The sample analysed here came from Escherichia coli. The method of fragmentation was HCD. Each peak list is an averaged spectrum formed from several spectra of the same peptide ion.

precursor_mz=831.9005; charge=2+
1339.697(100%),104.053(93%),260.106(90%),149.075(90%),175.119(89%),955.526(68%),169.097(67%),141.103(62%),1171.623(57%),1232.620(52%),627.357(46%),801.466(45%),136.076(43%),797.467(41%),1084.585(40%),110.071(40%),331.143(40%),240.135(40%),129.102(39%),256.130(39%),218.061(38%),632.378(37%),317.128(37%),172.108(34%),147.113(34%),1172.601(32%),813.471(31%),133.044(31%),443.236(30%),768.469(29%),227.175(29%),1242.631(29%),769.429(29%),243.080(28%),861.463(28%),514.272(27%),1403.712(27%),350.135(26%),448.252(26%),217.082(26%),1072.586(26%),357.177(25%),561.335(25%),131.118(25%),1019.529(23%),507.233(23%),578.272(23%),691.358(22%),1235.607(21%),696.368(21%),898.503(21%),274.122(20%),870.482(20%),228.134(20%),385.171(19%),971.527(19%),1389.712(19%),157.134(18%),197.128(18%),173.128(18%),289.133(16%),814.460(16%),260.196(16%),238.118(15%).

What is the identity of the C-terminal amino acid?
It is arginine (R).

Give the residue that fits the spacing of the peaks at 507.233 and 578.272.
gap=71.039; residue=alanine (A); residue mass=71.037

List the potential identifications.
{"MQPASEGTGIIAGGAM[Oxidation]R": "almost certain"}

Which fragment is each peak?
- immonium M, 104.053
- y1, 175.119
- int(PAS-H2O), 238.118
- b2-NH3, 243.080
- int(PAS), 256.130
- b2, 260.106
- int(PASE), 385.171
- y5-CH4SO, 443.236
- y5, 507.233
- y6-CH4SO, 514.272
- y6, 578.272
- y7-CH4SO, 627.357
- y7, 691.358
- y9-CH4SO, 797.467
- y9, 861.463
- y10-CH4SO, 898.503
- y11-CH4SO, 955.526
- y11, 1019.529
- y12-CH4SO, 1084.585
- y13-CH4SO, 1171.623
- y13, 1235.607
- y14-CH4SO, 1242.631
- y15-CH4SO, 1339.697